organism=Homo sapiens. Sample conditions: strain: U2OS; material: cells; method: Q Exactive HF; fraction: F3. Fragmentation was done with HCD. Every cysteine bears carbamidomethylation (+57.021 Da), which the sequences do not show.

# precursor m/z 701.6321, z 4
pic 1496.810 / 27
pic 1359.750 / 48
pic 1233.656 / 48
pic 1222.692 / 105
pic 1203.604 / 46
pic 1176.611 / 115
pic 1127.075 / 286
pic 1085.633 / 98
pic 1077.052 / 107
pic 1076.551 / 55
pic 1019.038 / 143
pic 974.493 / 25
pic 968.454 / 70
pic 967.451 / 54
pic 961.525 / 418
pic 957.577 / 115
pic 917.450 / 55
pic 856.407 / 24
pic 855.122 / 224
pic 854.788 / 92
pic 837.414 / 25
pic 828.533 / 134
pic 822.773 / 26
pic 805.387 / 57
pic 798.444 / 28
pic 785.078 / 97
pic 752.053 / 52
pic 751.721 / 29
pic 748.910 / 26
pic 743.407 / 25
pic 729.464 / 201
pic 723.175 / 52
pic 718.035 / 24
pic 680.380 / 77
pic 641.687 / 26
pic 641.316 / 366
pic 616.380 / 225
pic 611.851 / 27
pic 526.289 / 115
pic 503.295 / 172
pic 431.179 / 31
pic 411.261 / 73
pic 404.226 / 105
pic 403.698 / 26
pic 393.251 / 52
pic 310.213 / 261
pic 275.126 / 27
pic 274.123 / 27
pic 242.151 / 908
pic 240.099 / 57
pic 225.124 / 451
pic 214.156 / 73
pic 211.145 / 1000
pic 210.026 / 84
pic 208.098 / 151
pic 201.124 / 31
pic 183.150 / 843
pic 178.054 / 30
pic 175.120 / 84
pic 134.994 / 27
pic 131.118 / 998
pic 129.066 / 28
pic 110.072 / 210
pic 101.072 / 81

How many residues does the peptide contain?
Peptide length = 24 residues.

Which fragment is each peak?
{"175.120": "y1+ +R", "404.226": "y3+ +QT", "503.295": "y4+ +V", "616.380": "y5+ +L", "729.464": "y6+ +I", "828.533": "y7+ +V", "957.577": "y8+ +E", "1085.633": "y9+ +Q", "1222.692": "y10+ +H", "611.851": "y10++", "1359.750": "y11+ +H", "680.380": "y11++", "1496.810": "y12+ +H", "748.910": "y12++", "798.444": "y13++ +V", "961.525": "y16++ +PTQ", "1019.038": "y17++ +D", "1076.551": "y18++ +D", "718.035": "y18+++", "1127.075": "y19++ +T", "751.721": "y19+++", "1176.611": "y20++ +V", "854.788": "y22+++ +PL", "242.151": "b2+ +LQ", "225.124": "b2-NH3+", "214.156": "a2+", "183.150": "internal PL-CO", "201.124": "internal VT", "211.145": "internal PL", "275.126": "internal HH", "310.213": "internal PLV", "411.261": "internal PLVT", "431.179": "internal VTDD", "526.289": "internal PLVTD", "641.316": "internal PLVTDD", "101.072": "Q immonium", "110.072": "H immonium", "752.053": "y19+++ iso1", "855.122": "y22+++ iso1", "1077.052": "y18++ iso1"}

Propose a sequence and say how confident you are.
LQPLVTDDPTQVHHHQEVILVQTR (confidence 0.99)

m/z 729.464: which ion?
The annotation at m/z 729.464 is y6+, which stands for the last 6 residues (ILVQTR), charge 1+.